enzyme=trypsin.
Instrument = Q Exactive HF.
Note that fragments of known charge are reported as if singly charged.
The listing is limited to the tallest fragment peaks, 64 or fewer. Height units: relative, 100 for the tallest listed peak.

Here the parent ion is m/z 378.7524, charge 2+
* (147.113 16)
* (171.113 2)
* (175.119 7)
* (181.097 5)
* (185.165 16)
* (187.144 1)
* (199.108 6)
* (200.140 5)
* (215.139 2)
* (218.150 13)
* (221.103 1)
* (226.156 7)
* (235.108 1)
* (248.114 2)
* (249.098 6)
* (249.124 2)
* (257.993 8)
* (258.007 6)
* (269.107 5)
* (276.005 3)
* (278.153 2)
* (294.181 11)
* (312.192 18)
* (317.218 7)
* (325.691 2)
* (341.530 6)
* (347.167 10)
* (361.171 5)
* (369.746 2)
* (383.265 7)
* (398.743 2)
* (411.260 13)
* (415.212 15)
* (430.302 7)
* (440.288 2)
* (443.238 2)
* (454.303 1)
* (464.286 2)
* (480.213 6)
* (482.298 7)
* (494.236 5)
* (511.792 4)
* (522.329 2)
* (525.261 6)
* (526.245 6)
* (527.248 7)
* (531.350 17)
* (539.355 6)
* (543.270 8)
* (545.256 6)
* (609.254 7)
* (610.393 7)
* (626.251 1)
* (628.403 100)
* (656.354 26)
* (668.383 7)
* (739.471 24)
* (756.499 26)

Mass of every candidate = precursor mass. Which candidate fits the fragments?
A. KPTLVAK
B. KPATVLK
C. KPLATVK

Candidate A. Count of matched b and y ions: 10 for A, 5 for B and 5 for C.

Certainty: 99%
Fragment annotation:
628.403,y6
756.499,p
312.192,int(PTL)
531.350,y5
147.113,y1
218.150,y2
411.260,int(PTLV)
294.181,int(PTL-H2O)
430.302,y4
610.393,b6
317.218,y3
482.298,int(PTLVA)
226.156,b2
539.355,b5
200.140,y2-H2O
522.329,b5-NH3
440.288,b4
369.746,p-H2O++